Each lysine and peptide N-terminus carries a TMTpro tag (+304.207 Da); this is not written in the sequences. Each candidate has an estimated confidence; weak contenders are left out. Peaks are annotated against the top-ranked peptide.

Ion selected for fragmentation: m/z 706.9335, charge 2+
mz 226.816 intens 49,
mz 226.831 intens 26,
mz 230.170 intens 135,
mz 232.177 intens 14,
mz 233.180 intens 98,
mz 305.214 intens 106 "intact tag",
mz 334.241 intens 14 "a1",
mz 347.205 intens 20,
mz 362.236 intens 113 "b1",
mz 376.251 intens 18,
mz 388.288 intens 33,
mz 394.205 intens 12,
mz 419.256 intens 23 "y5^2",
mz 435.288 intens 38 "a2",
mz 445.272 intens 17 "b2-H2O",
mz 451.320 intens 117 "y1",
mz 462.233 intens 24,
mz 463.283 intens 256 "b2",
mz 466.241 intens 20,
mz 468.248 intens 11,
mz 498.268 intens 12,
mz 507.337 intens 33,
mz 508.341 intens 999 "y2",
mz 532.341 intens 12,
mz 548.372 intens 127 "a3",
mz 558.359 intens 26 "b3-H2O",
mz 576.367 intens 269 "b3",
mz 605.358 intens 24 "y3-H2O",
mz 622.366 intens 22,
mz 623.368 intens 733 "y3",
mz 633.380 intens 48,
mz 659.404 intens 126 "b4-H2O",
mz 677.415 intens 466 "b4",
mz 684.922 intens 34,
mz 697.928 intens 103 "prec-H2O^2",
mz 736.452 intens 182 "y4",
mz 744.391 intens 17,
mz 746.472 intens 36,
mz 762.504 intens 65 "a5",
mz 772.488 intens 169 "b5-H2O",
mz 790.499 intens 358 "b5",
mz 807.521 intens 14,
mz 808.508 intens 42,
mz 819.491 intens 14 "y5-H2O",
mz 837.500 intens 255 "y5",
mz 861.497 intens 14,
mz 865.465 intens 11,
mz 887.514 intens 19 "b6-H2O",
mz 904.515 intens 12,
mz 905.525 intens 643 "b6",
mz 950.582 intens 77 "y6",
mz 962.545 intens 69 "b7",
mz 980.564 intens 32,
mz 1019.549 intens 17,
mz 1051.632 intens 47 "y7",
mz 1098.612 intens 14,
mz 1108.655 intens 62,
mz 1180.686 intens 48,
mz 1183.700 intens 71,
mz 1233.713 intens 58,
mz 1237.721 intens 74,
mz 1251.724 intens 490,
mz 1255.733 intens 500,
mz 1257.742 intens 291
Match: GTITIN[Deamidated]GK
Estimated probability: 0.99
Error: -0.5 ppm; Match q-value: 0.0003; From protein: Small ribosomal subunit protein uS9 (rpsI, Q6MQH4); Order not shown by the fragments: none

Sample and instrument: Proteolysis: trypsin. Note that the instrument was Orbitrap Fusion Lumos.